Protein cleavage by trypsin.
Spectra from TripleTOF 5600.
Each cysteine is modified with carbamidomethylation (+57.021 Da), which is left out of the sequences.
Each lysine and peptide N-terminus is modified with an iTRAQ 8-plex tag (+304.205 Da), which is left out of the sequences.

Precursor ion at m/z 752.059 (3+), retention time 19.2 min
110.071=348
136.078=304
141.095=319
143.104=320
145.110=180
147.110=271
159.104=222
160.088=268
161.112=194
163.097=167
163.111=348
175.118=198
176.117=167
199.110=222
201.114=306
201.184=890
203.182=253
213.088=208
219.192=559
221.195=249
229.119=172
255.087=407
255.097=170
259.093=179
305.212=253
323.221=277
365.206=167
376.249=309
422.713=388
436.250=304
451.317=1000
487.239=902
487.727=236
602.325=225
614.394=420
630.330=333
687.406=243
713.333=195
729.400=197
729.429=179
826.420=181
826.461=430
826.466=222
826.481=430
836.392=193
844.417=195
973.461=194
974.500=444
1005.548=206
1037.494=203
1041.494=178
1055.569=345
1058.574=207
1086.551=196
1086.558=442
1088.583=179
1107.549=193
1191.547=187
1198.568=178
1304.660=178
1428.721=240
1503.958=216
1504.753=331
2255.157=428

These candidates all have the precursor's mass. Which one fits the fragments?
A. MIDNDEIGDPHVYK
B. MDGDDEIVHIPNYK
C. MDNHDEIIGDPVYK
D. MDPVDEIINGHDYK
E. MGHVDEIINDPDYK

E fits best. How many b and y ions does each candidate match? 2 for A, 2 for B, 2 for C, 4 for D and 12 for E.

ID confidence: 99%
Matched peaks:
H immonium 110.071
Y immonium 136.078
tag ion 305.212
b4(2+) 365.206
b5(2+) 422.713
b1 436.250
y1 451.317
b6(2+) 487.239
b3 630.330
b4 729.400
b5-H2O 826.420
y4 826.461
b5 844.417
b6 973.461
b7 1086.558
b10 1428.721